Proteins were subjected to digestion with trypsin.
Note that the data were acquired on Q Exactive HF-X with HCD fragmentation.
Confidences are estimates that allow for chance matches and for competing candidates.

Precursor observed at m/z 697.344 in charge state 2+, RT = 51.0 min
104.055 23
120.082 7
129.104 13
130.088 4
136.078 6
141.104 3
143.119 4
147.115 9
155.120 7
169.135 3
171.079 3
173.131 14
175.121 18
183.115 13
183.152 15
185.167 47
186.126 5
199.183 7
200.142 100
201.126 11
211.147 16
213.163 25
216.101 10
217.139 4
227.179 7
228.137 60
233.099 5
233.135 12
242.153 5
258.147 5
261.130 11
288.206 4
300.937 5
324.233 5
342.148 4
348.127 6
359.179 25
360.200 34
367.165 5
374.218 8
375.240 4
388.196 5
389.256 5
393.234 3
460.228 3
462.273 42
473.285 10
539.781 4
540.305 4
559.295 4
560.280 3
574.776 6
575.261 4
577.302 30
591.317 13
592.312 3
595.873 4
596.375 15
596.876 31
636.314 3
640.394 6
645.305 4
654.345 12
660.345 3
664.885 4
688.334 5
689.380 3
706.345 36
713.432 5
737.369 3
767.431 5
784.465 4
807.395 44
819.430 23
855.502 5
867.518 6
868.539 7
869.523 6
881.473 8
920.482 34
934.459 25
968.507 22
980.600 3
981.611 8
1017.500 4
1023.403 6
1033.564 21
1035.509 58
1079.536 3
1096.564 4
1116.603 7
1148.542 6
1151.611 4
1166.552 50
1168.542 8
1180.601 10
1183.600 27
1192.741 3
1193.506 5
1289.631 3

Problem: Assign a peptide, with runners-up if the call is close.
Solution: NLMTDLEN[Deamidated]SSLR (99%)

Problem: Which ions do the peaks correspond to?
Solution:
104.055 Imm-M
173.131 internal SL-CO
175.121 y1
183.115 internal SL-H2O
200.142 a2
201.126 internal SL
228.137 b2
233.099 internal MT
288.206 y2
342.148 b3-NH3
348.127 internal MTD
359.179 b3
375.240 y3
460.228 b4
462.273 y4
559.295 y5-H2O
574.776 y10-H2O 2+
575.261 y10-NH3 2+
577.302 y5
706.345 y6
819.430 y7
934.459 y8
1017.500 y9-H2O
1035.509 y9
1148.542 y10-H2O
1166.552 y10

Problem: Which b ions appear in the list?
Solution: b2, b3 and b4.